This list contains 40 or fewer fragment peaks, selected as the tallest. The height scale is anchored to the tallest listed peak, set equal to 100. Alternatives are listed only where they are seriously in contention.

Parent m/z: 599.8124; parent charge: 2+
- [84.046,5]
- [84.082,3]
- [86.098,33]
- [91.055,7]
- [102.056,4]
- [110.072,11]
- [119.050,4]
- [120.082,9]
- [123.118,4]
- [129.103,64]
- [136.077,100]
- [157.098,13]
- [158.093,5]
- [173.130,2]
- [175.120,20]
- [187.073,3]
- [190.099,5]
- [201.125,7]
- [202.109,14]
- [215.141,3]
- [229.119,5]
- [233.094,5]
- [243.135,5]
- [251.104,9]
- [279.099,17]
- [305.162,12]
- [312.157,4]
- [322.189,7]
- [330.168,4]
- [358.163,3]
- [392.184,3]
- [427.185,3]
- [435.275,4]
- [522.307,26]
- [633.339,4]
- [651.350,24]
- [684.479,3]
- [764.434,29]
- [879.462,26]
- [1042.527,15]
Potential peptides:
1. GVYDLESIFR: 0.99
PTMs: none
Elemental formula: C55H83N13O17
Calculated mass: 1197.6030 Da
Share of listed intensity explained: 88%
Cleavages seen: 8 of 9
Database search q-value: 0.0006
From protein: Cytosine/purine/uracil/thiamine/allantoin permease family protein (MSMEG_1683, A0QT21)
Residues: 380-389
Protein's organism: Mycolicibacterium smegmatis
Neutral mass: 1197.610 Da
Fragment matches:
175.120 → y1
322.189 → y2
435.275 → y3
522.307 → y4
651.350 → y5
764.434 → y6
879.462 → y7
1042.527 → y8
157.098 → b2
158.093 → y1-NH3
305.162 → y2-NH3
633.339 → y5-H2O
129.103 → a2
173.130 → int. SI-CO
201.125 → int. SI
215.141 → int. LE-CO
229.119 → int. DL
243.135 → int. LE
251.104 → int. YD-CO
279.099 → int. YD
312.157 → int. LES-H2O
330.168 → int. LES
358.163 → int. DLE
392.184 → int. YDL
84.046 → immonium E-H2O
86.098 → immonium L/I
102.056 → immonium E
120.082 → immonium F
136.077 → immonium Y

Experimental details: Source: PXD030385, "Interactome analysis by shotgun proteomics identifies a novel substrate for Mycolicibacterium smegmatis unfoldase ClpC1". Sample species: Mycolicibacterium smegmatis MC2 155. Sample details: strain: MC2155; treatment: anti-FLAG co-immunoprecipitation. The proteins were cleaved with trypsin. Instrument for these spectra: Q Exactive.